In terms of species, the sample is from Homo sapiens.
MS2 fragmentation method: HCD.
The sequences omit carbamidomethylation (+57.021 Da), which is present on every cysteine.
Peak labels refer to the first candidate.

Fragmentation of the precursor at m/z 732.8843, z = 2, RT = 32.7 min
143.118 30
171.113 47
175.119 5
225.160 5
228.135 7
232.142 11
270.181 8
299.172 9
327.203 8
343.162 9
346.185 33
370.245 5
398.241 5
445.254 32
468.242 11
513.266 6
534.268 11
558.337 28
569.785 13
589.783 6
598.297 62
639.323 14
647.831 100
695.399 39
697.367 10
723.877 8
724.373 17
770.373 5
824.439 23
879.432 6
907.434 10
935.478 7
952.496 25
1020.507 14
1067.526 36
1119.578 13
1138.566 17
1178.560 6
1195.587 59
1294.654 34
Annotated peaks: 143.118 is a2, 171.113 is b2, 175.119 is y1, 228.135 is int(VGA), 232.142 is y2, 270.181 is b3, 327.203 is b4, 343.162 is int(VGAD), 346.185 is y3, 370.245 is a5, 398.241 is b5, 445.254 is y4, 468.242 is y8-NH3++, 513.266 is b6, 534.268 is y9++, 558.337 is y5, 569.785 is y10++, 589.783 is y11-NH3++, 598.297 is y11++, 639.323 is y12-NH3++, 647.831 is y12++, 695.399 is y6, 697.367 is y13++, 723.877 is precursor-H2O++, 724.373 is precursor-NH3++, 770.373 is b8, 824.439 is y7, 879.432 is a9, 907.434 is b9, 935.478 is y8-NH3, 952.496 is y8, 1020.507 is b10, 1067.526 is y9, 1119.578 is b11, 1138.566 is y10, 1178.560 is y11-NH3, 1195.587 is y11, 1294.654 is y12
Peptide matches: {"AVVGADQEHLVNGR": "99%"}
Modifications: none; Formula: C61H101N21O21; Calculated mass: 1463.7481 Da; Explained intensity: 98%; Cleavages seen: 13 of 13; Measured neutral mass: 1463.754 Da; Order not shown by the fragments: none